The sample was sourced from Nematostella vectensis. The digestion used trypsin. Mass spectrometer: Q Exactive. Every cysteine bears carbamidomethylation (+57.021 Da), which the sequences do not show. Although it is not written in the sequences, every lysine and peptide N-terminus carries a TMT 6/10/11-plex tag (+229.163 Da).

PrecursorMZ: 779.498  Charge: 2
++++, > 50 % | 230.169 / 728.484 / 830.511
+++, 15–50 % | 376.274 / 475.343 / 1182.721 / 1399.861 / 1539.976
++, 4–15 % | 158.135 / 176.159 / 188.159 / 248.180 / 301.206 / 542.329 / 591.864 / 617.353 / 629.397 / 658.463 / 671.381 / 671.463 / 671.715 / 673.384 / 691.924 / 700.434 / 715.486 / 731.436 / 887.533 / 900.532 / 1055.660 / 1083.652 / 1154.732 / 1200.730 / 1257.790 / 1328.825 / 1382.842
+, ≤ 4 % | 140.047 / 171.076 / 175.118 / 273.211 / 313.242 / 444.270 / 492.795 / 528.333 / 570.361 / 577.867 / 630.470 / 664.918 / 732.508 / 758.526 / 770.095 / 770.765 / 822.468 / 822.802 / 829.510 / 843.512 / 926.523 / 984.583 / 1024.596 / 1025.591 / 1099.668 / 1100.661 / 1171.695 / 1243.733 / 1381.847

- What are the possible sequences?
  AKGDGPVVK
Certainty: secure

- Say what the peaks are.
  230.169 [tag ion]; 273.211 [a1]; 301.206 [b1]; 376.274 [y1]; 444.270 [b5²⁺]; 475.343 [y2]; 492.795 [b6²⁺]; 542.329 [b7²⁺]; 591.864 [b8²⁺]; 629.397 [y8²⁺]; 630.470 [a2]; 658.463 [b2]; 671.463 [y4]; 715.486 [b3]; 728.484 [y5]; 830.511 [b4]; 843.512 [y6]; 887.533 [b5]; 900.532 [y7]; 984.583 [b6]; 1055.660 [a7]; 1083.652 [b7]; 1154.732 [a8]; 1182.721 [b8]; 1257.790 [y8]

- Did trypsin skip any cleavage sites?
  The count is 1, after K2.